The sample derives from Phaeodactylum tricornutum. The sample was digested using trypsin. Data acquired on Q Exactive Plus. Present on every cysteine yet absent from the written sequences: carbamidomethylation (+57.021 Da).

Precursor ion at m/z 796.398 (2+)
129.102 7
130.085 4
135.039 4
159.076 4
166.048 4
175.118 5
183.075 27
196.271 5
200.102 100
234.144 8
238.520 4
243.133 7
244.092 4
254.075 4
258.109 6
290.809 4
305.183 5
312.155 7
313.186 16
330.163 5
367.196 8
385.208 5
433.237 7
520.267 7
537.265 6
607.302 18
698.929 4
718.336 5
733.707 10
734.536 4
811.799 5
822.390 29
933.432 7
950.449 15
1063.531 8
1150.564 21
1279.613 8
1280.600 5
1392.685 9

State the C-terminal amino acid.
K, lysine.

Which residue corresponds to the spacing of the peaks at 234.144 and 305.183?
Between the peaks lies a gap of 71.039, matching alanine (A), for which the residue mass is 71.037.

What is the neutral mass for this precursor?
1590.781 Da, obtained as 2 × (m/z − 1.00728).

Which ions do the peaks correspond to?
234.144 -> y2 +SK, 305.183 -> y3 +A, 433.237 -> y5 +GA, 520.267 -> y6 +S, 607.302 -> y7 +S, 822.390 -> y9 +SQ, 950.449 -> y10 +Q, 1063.531 -> y11 +L, 1150.564 -> y12 +S, 1279.613 -> y13 +E, 1392.685 -> y14 +I, 200.102 -> b2 +AQ, 313.186 -> b3 +I, 129.102 -> y1-H2O, 130.085 -> y1-NH3, 718.336 -> y8-NH3, 933.432 -> y10-NH3, 183.075 -> b2-NH3, 159.076 -> internal AS, 243.133 -> internal IE, 312.155 -> internal IES-H2O, 330.163 -> internal IES

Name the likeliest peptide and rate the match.
AQIESLQSQSSGAASK (99%)

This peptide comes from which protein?
Limiting CO2-inducible protein B/C beta carbonyic anhydrase domain-containing protein (pt43233, A0A173LZ50), residues 91 to 106; number of other genes with the same peptide: 1.

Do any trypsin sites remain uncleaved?
The peptide contains none.

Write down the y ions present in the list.
y2, y3, y5, y6, y7, y9, y10, y11, y12, y13 and y14.